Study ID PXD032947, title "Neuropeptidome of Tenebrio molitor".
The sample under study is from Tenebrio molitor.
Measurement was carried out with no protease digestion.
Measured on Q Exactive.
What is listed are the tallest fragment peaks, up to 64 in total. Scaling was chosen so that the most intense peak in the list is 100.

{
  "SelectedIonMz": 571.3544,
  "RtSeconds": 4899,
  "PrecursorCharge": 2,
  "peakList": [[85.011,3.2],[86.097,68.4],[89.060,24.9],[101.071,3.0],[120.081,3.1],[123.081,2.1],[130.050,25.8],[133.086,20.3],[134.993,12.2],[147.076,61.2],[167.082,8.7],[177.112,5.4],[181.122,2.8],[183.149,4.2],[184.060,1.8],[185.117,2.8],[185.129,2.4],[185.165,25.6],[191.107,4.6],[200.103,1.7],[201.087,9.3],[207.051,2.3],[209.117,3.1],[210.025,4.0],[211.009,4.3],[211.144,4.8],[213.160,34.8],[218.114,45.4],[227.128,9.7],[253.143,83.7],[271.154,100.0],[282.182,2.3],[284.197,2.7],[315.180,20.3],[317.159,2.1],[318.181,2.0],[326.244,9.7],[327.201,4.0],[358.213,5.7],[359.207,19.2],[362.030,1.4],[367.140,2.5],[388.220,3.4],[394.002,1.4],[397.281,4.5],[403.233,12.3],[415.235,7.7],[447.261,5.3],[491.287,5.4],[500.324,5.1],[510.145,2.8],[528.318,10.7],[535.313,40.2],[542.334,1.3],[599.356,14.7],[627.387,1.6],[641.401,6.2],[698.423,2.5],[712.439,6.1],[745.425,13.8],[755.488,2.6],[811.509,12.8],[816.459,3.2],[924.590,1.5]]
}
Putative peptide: IVIAPLFGIAQ
Conf.: confident, 98%
Also possible: none
Modified residues: none | Calculated mass: 1140.6907 Da | Precursor mass error: +3.1 ppm | Protein: Mitochondrial glutamate carrier 2 (GEV33_004891, A0A8J6HFL7) | Protein's organism: Tenebrio molitor | Precursor neutral mass: 1140.694 Da
Matched peaks: 147.076 -> y1, 218.114 -> y2, 388.220 -> y4, 745.425 -> y7, 816.459 -> y8, 213.160 -> b2, 326.244 -> b3, 397.281 -> b4, 811.509 -> b8, 924.590 -> b9, 130.050 -> y1-NH3, 200.103 -> y2-H2O, 201.087 -> y2-NH3, 185.165 -> a2, 282.182 -> internal IAP, 284.197 -> internal VIA, 318.181 -> internal LFG, 358.213 -> internal PLF, 415.235 -> internal PLFG, 528.318 -> internal PLFGI, 599.356 -> internal PLFGIA, 86.097 -> imm(L/I), 101.071 -> imm(Q), 120.081 -> imm(F)